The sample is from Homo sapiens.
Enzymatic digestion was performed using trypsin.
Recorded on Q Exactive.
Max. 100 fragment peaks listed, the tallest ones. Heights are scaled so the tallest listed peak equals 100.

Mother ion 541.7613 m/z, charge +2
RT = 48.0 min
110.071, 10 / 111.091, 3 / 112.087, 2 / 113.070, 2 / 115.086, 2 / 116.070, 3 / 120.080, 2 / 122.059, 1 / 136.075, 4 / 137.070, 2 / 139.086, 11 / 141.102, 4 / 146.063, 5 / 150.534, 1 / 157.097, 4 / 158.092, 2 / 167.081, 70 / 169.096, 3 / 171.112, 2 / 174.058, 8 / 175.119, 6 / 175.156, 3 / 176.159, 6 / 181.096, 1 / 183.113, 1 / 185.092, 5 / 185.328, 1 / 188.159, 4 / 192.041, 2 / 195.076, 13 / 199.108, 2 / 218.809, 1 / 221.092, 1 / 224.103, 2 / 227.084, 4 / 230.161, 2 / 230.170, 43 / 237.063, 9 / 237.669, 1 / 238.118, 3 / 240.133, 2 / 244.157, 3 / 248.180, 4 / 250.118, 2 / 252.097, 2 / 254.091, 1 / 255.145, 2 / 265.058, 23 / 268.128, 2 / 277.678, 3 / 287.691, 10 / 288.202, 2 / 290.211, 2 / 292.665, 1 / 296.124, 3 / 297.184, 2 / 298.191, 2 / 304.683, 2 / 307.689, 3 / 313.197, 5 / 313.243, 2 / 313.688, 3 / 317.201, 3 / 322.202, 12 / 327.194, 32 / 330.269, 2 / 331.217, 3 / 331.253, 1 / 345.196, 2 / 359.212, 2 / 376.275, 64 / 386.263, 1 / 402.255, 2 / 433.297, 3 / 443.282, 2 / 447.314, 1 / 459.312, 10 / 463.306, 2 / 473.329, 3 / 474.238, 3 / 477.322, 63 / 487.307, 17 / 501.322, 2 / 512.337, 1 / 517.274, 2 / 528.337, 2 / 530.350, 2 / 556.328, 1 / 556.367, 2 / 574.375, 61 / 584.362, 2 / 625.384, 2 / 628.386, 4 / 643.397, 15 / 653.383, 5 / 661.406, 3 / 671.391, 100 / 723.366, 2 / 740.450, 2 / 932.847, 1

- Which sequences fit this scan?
  [Acetyl]-MAPS[Phospho]PTK[TMT6plex]
Confidence: 0.99
Close rivals: none in contention

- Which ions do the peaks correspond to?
  - a1, 146.063
- b1, 174.058
- b2-H2O, 227.084
- tag ion, 230.170
- y4-H3PO4(2+), 322.202
- y1, 376.275
- y2-H2O, 459.312
- y2, 477.322
- y3-H2O, 556.367
- y3, 574.375
- y4-H3PO4, 643.397
- y4-H2O, 723.366
- y5-H3PO4, 740.450

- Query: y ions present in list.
  y1, y2 and y3.

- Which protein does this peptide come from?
  Isoform 2 of RNA-binding protein with serine-rich domain 1 (RNPS1, Q15287-2), residues 1 to 7 (other genes whose proteins hold it: 1).